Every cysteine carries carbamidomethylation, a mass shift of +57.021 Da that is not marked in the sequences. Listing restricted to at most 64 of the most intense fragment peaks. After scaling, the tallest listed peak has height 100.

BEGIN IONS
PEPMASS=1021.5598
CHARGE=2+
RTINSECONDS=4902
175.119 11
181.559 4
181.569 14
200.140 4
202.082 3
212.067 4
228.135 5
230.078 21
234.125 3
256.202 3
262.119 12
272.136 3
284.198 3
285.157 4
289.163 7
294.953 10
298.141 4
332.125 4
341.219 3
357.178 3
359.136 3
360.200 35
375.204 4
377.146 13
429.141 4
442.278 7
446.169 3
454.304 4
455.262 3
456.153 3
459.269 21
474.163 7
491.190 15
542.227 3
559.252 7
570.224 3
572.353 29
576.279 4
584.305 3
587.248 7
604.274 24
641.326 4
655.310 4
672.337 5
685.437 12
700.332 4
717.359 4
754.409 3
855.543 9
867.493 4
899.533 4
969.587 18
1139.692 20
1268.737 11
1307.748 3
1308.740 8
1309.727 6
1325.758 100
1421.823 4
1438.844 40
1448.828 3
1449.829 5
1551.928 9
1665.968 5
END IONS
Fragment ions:
175.12 y(1)
289.16 y(2)
360.20 y(3)
459.27 y(4)
572.35 y(5)
685.44 y(6)
855.54 y(7)
969.59 y(8)
1139.69 y(9)
1268.74 y(10)
1325.76 y(11)
1438.84 y(12)
1551.93 y(13)
1665.97 y(14)
230.08 b(2)
377.15 b(3)
491.19 b(4)
604.27 b(5)
717.36 b(6)
272.14 y(2)-NH3
1307.75 y(11)-H2O
1308.74 y(11)-NH3
1421.82 y(12)-NH3
212.07 b(2)-H2O
359.14 b(3)-H2O
474.16 b(4)-NH3
587.25 b(5)-NH3
700.33 b(6)-NH3
202.08 a(2)
576.28 a(5)
200.14 int. NL-CO
228.14 int. NL
234.13 int. NF-CO
256.20 int. K(ac)I-CO
262.12 int. NF
284.20 int. K(ac)I
285.16 int. K(ac)N
341.22 int. NLL
357.18 int. GEK(ac)
375.20 int. FNL
455.26 int. K(ac)NK(ac)
584.31 int. EK(ac)NK(ac)
Plausible peptides:
1. DNFNLLGEK(ac)NK(ac)ILVANR	90%
Organism: Saccharomyces cerevisiae
Stretches of unproven order: D1-N2

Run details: Source organism: Saccharomyces cerevisiae. Sample conditions: material: cells; medium: medium lacking leucine and uracil. Enzyme used for proteolysis: trypsin. Recorded with HCD fragmentation (instrument: Orbitrap Eclipse).